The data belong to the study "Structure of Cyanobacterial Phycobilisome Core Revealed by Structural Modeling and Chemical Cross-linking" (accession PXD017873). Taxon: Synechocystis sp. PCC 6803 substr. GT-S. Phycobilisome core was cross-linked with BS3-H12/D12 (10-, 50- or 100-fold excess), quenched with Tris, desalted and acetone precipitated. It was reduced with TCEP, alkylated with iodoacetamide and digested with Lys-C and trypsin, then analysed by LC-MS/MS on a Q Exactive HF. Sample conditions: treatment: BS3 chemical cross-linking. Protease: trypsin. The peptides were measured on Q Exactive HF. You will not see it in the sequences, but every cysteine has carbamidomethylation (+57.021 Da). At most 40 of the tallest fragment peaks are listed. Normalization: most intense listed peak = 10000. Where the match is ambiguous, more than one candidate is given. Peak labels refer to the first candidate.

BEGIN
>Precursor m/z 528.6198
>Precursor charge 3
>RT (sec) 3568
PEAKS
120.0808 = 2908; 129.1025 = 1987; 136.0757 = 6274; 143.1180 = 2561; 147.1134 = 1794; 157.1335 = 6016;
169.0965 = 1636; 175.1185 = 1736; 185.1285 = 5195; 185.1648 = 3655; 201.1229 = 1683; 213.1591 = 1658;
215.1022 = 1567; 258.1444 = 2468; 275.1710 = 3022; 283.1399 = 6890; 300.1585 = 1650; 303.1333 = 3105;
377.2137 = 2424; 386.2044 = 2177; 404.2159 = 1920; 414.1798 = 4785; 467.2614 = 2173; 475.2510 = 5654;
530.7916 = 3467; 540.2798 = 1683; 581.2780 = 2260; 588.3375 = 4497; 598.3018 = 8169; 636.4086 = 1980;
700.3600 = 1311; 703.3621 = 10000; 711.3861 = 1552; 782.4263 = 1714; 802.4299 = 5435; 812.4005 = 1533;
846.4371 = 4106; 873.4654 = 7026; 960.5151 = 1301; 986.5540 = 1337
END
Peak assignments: {"y1-H2O": 129.1025, "y1": 147.1134, "a2": 157.1335, "internal AP": 169.0965, "b2": 185.1285, "internal VD": 215.1022, "y2-NH3": 258.1444, "y2": 275.1710, "internal PGQ": 283.1399, "y3-H2O": 386.2044, "y3": 404.2159, "internal PGQM": 414.1798, "b5": 467.2614, "y4": 475.2510, "b6-NH3": 581.2780, "y5": 588.3375, "b6": 598.3018, "y13²⁺": 700.3600, "y6": 703.3621, "b7": 711.3861, "b8": 782.4263, "y7": 802.4299, "y8": 873.4654, "y9": 986.5540}
Putative peptide: LAPGQMIAVDLAEQK
Match confidence: confident
Modifications: none; Calculated mass: 1582.8389 Da; Error: -0.8 ppm; Matched intensity: 68%; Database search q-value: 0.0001; Protein match: Ferredoxin-dependent glutamate synthase 2 (gltS, P55038); Taxon: Synechocystis sp.; Neutral mass: 1582.838 Da; Order not fixed by the main ion series: L1-A2, P3-Q5